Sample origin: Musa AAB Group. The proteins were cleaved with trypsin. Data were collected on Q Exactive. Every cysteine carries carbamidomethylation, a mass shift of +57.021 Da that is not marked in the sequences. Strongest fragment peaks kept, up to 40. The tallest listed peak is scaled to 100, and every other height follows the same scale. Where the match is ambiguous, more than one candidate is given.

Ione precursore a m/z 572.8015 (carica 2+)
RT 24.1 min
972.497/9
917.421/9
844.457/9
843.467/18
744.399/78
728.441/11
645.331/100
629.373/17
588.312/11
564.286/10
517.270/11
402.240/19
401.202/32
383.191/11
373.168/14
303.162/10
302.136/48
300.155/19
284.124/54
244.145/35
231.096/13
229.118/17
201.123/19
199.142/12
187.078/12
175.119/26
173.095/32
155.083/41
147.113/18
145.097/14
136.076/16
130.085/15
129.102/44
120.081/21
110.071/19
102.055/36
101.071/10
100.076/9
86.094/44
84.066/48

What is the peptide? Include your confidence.
ATEVVGADVQR
ID confidence: firm

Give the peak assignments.
175.12 (y1) | 402.24 (y3) | 517.27 (y4) | 588.31 (y5) | 645.33 (y6) | 744.40 (y7) | 843.47 (y8) | 972.50 (y9) | 173.10 (b2) | 302.14 (b3) | 401.20 (b4) | 155.08 (b2-H2O) | 284.12 (b3-H2O) | 383.19 (b4-H2O) | 145.10 (a2) | 564.29 (parent-NH3(2+)) | 201.12 (internal-EV-CO) | 229.12 (internal-EV) | 231.10 (internal-TE) | 101.07 (imm(Q)) | 102.06 (imm(E))

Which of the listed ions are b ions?
b2, b3 and b4.

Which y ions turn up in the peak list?
y1, y3, y4, y5, y6, y7, y8 and y9.